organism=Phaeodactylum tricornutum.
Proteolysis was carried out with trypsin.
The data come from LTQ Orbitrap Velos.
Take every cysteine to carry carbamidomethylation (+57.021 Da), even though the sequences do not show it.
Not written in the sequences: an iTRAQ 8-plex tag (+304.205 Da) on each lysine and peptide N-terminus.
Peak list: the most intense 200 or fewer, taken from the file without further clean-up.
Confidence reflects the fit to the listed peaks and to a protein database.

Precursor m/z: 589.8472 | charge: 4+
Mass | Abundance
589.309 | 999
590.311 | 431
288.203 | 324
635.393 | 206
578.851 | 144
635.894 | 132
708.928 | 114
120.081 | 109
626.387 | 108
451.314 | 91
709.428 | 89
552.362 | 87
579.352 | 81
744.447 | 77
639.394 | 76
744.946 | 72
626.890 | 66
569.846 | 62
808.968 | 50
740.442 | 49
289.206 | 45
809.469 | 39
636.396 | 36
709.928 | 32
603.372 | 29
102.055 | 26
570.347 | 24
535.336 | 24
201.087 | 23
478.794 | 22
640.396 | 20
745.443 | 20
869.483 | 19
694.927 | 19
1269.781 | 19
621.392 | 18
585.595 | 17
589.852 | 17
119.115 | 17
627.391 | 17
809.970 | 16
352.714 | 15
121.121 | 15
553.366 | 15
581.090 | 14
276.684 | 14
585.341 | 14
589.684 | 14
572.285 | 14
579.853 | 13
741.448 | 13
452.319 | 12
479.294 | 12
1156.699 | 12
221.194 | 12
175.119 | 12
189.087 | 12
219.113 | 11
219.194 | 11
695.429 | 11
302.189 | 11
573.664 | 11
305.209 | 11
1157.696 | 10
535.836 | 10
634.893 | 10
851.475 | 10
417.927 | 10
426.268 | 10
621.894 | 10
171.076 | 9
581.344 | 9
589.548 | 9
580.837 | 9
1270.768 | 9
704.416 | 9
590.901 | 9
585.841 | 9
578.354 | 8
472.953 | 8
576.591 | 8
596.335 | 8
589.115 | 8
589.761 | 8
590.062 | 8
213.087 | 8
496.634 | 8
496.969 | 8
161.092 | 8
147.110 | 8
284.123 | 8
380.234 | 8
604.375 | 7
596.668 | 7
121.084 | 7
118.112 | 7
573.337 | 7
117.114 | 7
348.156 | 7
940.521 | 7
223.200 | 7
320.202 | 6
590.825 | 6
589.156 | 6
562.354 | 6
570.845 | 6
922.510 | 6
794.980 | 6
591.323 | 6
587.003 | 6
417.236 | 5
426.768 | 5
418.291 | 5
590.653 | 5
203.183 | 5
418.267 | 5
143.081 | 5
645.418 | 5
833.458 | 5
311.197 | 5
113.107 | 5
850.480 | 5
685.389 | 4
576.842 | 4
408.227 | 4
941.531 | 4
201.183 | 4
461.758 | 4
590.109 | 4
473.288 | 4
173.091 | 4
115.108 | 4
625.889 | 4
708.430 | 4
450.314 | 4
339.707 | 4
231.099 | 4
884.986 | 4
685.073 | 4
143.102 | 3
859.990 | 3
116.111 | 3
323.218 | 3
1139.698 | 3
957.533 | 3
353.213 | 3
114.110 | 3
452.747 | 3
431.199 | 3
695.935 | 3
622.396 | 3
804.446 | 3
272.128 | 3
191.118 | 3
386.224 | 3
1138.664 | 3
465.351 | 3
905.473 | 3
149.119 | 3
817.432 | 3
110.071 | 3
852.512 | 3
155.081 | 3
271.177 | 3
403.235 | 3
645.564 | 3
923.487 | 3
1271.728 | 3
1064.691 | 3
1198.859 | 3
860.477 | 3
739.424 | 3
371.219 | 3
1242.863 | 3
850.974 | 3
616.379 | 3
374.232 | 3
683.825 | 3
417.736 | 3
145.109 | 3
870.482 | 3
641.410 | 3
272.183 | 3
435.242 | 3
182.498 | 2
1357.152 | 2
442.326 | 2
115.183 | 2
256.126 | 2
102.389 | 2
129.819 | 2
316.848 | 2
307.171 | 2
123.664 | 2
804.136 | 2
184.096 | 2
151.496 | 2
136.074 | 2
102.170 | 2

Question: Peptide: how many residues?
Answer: 16 residues long.

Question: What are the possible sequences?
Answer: LRPAVDISLFAETSTK [very high, 99%]

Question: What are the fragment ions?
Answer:
102.06 Imm-E
113.11 reporter ion
114.11 reporter ion
115.11 reporter ion
116.11 reporter ion
117.11 reporter ion
118.11 reporter ion
119.12 reporter ion
121.12 reporter ion
161.09 int TS-CO
171.08 int TS-H2O
173.09 int AE-CO
189.09 int TS
191.12 int FA-CO
201.09 int AE
213.09 int ET-H2O
219.11 int FA
231.10 int ET
276.68 y2 2+
305.21 intact tag
311.20 y3-H2O 2+
320.20 y3 2+
348.16 int FAE
418.29 b1
435.24 y5 2+
451.31 y1
452.32 y1 isotope
461.76 y6-H2O 2+
478.79 b6 2+
479.29 b6 2+ isotope
535.34 b7 2+
535.84 b7 2+ isotope
552.36 y2
553.37 y2 isotope
569.85 b8-H2O 2+
570.35 b8-H2O 2+ isotope
570.85 b8-H2O 2+ 2nd isotope
578.85 b8 2+
579.35 b8 2+ isotope
579.85 b8 2+ 2nd isotope
585.34 precursor-H2O 4+
585.60 precursor-NH3 4+
585.84 precursor-NH3 4+ isotope
621.39 y3-H2O
622.40 y3-H2O isotope
626.39 b9-H2O 2+
626.89 b9-H2O 2+ isotope
627.39 b9-H2O 2+ 2nd isotope
635.39 b9 2+
635.89 b9 2+ isotope
636.40 b9 2+ 2nd isotope
639.39 y3
640.40 y3 isotope
708.93 b10 2+
709.43 b10 2+ isotope
709.93 b10 2+ 2nd isotope
740.44 y4
741.45 y4 isotope
744.45 b11 2+
744.95 b11 2+ isotope
745.44 b11 2+ 2nd isotope
808.97 b12 2+
809.47 b12 2+ isotope
809.97 b12 2+ 2nd isotope
850.48 b13-H2O 2+
850.97 b13-H2O 2+ isotope
851.48 y5-H2O
869.48 y5
870.48 y5 isotope
922.51 y6-H2O
923.49 y6-NH3
940.52 y6
941.53 y6 isotope
1156.70 b8
1157.70 b8 isotope
1269.78 b9